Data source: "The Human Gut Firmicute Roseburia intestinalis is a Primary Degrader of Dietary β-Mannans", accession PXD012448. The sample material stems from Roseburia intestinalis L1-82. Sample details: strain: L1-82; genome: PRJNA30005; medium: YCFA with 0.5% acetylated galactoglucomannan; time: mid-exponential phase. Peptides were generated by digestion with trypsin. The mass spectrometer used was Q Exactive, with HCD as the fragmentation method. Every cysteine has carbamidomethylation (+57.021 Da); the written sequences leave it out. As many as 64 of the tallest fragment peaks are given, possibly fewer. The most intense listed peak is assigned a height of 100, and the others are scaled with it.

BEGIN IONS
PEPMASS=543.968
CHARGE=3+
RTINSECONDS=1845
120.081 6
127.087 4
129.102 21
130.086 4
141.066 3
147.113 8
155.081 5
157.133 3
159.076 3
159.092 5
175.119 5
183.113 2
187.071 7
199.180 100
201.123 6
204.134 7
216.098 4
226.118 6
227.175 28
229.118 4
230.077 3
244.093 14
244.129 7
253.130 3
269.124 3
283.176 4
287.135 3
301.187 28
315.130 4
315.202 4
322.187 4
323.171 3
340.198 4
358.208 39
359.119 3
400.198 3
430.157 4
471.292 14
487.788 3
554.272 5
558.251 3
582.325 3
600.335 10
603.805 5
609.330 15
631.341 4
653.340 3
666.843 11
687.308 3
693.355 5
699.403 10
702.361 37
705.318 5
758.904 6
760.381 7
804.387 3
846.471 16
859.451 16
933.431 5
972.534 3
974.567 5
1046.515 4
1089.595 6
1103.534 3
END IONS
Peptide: LIADGADKFVEIGPGK
Match confidence: 0.99
Competing matches: none close
PTMs: none | Elemental formula: C74H120N18O23 | Share of listed intensity explained: 78% | Bonds covered: 14 of 15 | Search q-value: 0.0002 | Protein's organism: Roseburia intestinalis | Neutral mass: 1628.882 Da | Order taken from the database: G5-A6
Peak labels: imm(F) 120.081 | GP-CO internal 127.087 | y1-H2O 129.102 | y1-NH3 130.086 | y1 147.113 | GP internal 155.081 | AD-CO internal 159.076 | AD internal 187.071 | a2 199.180 | VE-CO internal 201.123 | y2 204.134 | b2 227.175 | VE internal 229.118 | ADG internal 244.093 | DK internal 244.129 | y3-H2O 283.176 | y3 301.187 | ADGA internal 315.130 | y4-H2O 340.198 | y4 358.208 | DGAD internal 359.119 | y5 471.292 | y9^2 487.788 | y6-H2O 582.325 | y6 600.335 | y12^2 609.330 | y13^2 666.843 | y14-H2O^2 693.355 | y7 699.403 | y14^2 702.361 | y15^2 758.904 | y8 846.471 | y9 974.567 | y10 1089.595